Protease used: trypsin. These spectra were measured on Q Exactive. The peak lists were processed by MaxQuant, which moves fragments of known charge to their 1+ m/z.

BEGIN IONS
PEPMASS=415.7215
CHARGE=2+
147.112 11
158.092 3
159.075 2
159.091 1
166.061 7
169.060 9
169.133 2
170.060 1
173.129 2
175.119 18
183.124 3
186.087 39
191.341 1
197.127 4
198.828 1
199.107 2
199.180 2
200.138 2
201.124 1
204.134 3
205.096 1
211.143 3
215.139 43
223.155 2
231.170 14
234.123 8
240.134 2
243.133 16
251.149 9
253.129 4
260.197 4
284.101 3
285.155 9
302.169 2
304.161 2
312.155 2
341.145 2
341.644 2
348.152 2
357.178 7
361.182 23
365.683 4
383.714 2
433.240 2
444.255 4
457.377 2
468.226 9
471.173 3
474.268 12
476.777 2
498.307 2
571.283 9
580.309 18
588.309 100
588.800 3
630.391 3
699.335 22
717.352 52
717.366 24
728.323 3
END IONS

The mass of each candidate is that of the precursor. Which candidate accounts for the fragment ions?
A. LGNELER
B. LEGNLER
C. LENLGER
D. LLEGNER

Answer: C (LENLGER).

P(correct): 99%
Peaks accounted for:
m/z 175.119: y1
m/z 304.161: y2
m/z 361.182: y3
m/z 474.268: y4
m/z 588.309: y5
m/z 717.352: y6
m/z 243.133: b2
m/z 357.178: b3
m/z 158.092: y1-NH3
m/z 571.283: y5-NH3
m/z 699.335: y6-H2O
m/z 215.139: a2
m/z 285.155: internal NLG